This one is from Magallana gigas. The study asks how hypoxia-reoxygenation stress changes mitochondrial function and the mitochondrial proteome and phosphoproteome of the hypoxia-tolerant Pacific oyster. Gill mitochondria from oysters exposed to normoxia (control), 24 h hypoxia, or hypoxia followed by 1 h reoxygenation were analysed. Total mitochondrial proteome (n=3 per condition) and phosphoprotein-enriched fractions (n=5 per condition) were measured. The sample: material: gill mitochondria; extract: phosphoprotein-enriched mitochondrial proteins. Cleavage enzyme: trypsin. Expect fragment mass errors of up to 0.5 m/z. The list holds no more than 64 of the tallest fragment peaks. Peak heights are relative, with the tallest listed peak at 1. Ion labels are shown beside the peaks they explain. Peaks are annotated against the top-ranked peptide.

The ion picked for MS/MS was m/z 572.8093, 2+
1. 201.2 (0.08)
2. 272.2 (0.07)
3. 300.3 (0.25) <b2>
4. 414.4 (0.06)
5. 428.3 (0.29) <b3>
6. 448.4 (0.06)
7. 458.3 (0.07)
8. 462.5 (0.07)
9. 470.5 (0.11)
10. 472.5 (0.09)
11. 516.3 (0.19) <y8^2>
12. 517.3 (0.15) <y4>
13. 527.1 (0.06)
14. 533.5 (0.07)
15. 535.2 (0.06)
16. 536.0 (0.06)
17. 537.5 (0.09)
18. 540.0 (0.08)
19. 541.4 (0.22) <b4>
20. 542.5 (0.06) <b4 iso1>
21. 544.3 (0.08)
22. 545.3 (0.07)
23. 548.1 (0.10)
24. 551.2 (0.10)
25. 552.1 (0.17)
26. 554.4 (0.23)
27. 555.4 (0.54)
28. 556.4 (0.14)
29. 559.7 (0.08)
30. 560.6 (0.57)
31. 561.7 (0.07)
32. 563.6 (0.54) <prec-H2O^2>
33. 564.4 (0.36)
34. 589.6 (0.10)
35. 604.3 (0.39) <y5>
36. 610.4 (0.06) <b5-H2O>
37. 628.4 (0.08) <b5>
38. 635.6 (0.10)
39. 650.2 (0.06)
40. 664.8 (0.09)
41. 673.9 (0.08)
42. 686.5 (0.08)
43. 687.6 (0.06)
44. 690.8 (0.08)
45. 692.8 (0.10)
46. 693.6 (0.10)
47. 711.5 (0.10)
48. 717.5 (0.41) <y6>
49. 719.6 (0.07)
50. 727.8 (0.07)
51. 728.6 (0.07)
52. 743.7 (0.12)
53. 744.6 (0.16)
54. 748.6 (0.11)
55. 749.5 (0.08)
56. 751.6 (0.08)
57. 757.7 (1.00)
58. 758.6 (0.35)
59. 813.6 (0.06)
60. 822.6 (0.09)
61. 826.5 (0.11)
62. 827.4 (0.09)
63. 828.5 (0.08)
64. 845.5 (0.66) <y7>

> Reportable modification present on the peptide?
No.

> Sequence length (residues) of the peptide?
Its length is 9 residues.

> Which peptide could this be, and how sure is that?
IWQLSDLNR - 0.99

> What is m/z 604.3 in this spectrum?
m/z 604.3: y5, the last 5 residues (SDLNR), charge 1+.